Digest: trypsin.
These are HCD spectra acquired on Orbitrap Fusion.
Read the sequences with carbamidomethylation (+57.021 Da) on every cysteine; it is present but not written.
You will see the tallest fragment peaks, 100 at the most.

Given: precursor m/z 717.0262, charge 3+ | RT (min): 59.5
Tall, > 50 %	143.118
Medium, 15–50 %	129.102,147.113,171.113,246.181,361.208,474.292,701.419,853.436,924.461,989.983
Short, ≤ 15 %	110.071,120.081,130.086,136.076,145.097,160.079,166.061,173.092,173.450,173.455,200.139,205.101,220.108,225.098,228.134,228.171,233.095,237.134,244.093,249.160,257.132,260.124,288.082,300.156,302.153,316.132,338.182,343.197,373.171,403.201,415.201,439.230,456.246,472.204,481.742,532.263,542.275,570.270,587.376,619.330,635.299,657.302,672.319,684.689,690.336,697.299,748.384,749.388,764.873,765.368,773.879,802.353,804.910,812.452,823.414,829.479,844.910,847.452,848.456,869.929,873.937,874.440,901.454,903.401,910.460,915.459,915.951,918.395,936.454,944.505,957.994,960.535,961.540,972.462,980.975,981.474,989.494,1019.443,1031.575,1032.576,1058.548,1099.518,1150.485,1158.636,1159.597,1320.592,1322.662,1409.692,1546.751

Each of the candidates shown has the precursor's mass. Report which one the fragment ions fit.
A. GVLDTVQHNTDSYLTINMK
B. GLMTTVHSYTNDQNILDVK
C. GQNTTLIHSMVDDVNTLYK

Answer: B

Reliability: confident, 99%
Fragment assignments: y1 +K = 147.113, y2 +V = 246.181, y3 +D = 361.208, y4 +L = 474.292, y5 +I = 587.376, y6 +N = 701.419, y7 +Q = 829.479, y8 +D = 944.505, y9 +N = 1058.548, y10 +T = 1159.597, y11 +Y = 1322.662, y12 +S = 1409.692, y13 +H = 1546.751, y13 2+ = 773.879, y14 2+ +V = 823.414, y15 2+ +T = 873.937, y16 2+ +T = 924.461, y17 2+ +M = 989.983, b2 +GL = 171.113, b3 +M = 302.153, b4 +T = 403.201, b12 = 1320.592, y1-H2O = 129.102, y1-NH3 = 130.086, y2-H2O = 228.171, y3-H2O = 343.197, y7-NH3 = 812.452, y13-H2O 2+ = 764.873, y13-NH3 2+ = 765.368, y16-H2O 2+ = 915.459, y16-NH3 2+ = 915.951, y17-H2O 2+ = 980.975, y17-NH3 2+ = 981.474, b9-H2O = 972.462, a2 = 143.118, int NI-CO = 200.139, int MT-CO = 205.101, int HS = 225.098, int NI = 228.134, int MT = 233.095, int VH = 237.134, int DQ = 244.093, int TVH = 338.182, int TTVH = 439.230, int NILD = 456.246, imm H = 110.071, imm Y = 136.076, y15 2+ isotope = 874.440